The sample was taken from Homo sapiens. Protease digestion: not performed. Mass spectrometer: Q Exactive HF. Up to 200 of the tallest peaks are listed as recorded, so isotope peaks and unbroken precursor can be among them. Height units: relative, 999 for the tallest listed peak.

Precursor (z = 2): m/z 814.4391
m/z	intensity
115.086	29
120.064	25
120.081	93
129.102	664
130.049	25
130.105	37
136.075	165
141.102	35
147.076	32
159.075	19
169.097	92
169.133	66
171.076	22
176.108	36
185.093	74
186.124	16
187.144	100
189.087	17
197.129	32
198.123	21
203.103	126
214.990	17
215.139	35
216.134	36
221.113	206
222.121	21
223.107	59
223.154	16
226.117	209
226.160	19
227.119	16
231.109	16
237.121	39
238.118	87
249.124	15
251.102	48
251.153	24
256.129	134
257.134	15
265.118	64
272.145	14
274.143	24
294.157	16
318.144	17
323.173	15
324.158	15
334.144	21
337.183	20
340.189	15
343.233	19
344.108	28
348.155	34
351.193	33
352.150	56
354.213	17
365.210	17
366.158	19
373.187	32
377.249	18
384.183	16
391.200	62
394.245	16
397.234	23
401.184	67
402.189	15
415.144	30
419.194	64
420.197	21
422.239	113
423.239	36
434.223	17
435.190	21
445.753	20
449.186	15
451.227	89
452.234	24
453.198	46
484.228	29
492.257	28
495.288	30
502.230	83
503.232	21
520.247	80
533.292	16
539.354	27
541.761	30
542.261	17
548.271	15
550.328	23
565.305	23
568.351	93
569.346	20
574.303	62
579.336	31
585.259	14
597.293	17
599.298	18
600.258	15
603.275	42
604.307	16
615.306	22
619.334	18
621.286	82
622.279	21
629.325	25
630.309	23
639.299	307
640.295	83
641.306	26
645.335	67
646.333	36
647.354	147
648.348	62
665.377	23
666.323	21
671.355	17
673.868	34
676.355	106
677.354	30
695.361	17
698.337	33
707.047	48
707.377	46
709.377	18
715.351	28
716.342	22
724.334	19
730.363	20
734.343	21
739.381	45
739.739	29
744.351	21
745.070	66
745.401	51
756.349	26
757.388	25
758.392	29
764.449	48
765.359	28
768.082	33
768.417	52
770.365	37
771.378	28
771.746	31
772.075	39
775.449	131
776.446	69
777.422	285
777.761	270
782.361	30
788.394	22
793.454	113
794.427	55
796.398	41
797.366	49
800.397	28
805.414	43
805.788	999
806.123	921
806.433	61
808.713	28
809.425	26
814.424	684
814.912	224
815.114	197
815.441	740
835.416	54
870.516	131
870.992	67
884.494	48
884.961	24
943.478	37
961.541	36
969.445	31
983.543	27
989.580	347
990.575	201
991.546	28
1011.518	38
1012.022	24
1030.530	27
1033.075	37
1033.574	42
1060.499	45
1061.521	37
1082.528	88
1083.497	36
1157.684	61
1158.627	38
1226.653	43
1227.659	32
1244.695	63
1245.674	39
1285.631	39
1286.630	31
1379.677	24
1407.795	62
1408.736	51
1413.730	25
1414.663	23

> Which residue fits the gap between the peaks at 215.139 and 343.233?
The spacing comes out at 128.094. That corresponds to lysine (K), residue mass 128.095.

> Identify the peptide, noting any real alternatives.
TLKPQPQPVPASYTT (confidence 0.99)

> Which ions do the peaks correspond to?
120.064	y1
221.113	y2
384.183	y3
639.299	y6
835.416	y8
1285.631	y12
1413.730	y13
707.377	y13 2+
215.139	b2
343.233	b3
568.351	b5
793.454	b7
397.234	b7 2+
445.753	b8 2+
989.580	b9
495.288	b9 2+
1157.684	b11
579.336	b11 2+
1244.695	b12
203.103	y2-H2O
453.198	y4-H2O
621.286	y6-H2O
197.129	b2-H2O
550.328	b5-H2O
775.449	b7-H2O
187.144	a2
238.118	internal PAS-H2O
256.129	internal PAS
323.173	internal PQP
352.150	internal SYT
354.213	internal KPQ
419.194	internal PASY
422.239	internal PQPV
451.227	internal PQPQ
647.354	internal PQPQPV
136.075	imm. Y
257.134	internal PAS iso1
420.197	internal PASY iso1
423.239	internal PQPV iso1
452.234	internal PQPQ iso1
776.446	b7-H2O iso1
990.575	b9 iso1
1286.630	y12 iso1